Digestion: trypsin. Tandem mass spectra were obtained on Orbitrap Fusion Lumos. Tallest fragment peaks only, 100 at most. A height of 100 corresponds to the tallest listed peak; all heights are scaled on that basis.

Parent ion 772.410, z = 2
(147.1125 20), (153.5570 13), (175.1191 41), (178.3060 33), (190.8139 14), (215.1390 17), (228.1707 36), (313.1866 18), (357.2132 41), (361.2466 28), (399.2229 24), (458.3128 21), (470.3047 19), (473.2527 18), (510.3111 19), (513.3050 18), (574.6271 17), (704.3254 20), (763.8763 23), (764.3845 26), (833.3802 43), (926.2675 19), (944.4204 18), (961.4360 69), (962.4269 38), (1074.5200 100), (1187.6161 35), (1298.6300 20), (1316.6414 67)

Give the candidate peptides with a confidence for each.
  VKEILQEQEQSGR (prob. 0.99)

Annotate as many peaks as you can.
* 175.1191 = y1
* 228.1707 = b2
* 357.2132 = b3
* 470.3047 = b4
* 704.3254 = y6
* 833.3802 = y7
* 944.4204 = y8-NH3
* 961.4360 = y8
* 1074.5200 = y9
* 1187.6161 = y10
* 1298.6300 = y11-H2O
* 1316.6414 = y11

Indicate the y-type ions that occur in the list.
y1, y6, y7, y8, y9, y10 and y11.

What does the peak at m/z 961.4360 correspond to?
The signal at m/z 961.4360 corresponds to y8, namely the last 8 residues (QEQEQSGR), charge 1+.

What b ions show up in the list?
b2, b3 and b4.

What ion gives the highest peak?
The ion y9 gives the peak at m/z 1074.5200; it corresponds to the last 9 residues (LQEQEQSGR), charge 1+.